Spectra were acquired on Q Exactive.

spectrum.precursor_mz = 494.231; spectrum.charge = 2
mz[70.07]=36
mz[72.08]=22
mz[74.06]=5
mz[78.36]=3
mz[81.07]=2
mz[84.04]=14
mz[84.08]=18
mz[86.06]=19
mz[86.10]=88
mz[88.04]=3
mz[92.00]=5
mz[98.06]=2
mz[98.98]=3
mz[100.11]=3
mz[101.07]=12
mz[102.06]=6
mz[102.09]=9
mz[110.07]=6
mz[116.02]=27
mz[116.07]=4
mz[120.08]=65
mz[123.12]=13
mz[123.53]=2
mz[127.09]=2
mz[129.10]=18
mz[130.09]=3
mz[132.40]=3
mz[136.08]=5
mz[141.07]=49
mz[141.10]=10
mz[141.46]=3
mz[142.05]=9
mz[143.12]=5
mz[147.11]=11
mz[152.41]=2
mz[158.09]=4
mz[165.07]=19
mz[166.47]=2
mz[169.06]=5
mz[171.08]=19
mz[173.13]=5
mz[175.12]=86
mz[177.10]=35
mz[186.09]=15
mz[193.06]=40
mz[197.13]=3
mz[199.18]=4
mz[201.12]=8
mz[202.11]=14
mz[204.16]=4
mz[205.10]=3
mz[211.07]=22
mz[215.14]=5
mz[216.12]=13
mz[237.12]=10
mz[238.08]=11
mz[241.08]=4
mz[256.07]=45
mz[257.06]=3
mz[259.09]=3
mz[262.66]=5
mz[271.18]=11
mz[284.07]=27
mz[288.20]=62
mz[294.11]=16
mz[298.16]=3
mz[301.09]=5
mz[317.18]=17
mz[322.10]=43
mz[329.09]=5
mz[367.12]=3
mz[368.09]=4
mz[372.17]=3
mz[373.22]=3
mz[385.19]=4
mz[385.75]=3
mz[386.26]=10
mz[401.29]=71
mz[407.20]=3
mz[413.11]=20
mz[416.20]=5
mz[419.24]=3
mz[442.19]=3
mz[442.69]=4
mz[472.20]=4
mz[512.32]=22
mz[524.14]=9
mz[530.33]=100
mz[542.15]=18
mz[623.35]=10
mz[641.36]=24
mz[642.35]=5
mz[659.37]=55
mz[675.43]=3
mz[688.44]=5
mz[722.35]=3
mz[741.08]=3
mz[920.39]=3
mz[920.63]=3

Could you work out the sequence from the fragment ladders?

A precursor at m/z 494.231 with charge 2+ means a neutral mass of 986.447 Da.

y ions, from the C-terminus, starting at water plus a proton (19.018):
y1 175.12: +156.10 = R
y2 288.20: +113.08 = L/I
y3 401.29: +113.09 = L/I
y4 530.33: +129.04 = E
y5 659.37: +129.04 = E
Going from the last y ion to the whole peptide (MH+): 328.08 = a gap (residues unknown)

These steps get as far as <gap 328.08>EELLR, leaving the gaps open. Mass does not tell L from I, so L stands for either.

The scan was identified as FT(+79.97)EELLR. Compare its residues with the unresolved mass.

328.08: FT(+79.97), 328.082 by calculation
Total: 986.447 Da calculated, 986.447 Da from the precursor.

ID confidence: 0.99
Fragment annotation:
84.04 Imm-E-H2O
86.10 Imm-L/I
102.06 Imm-E
120.08 Imm-F
158.09 y(1)-NH3+
175.12 y(1)+
241.08 int. EE-H2O
259.09 int. EE
271.18 y(2)-NH3+
288.20 y(2)+
301.09 a(2)+
329.09 b(2)+
372.17 int. EEL
401.29 y(3)+
512.32 y(4)-H2O+
530.33 y(4)+
641.36 y(5)-H2O+
659.37 y(5)+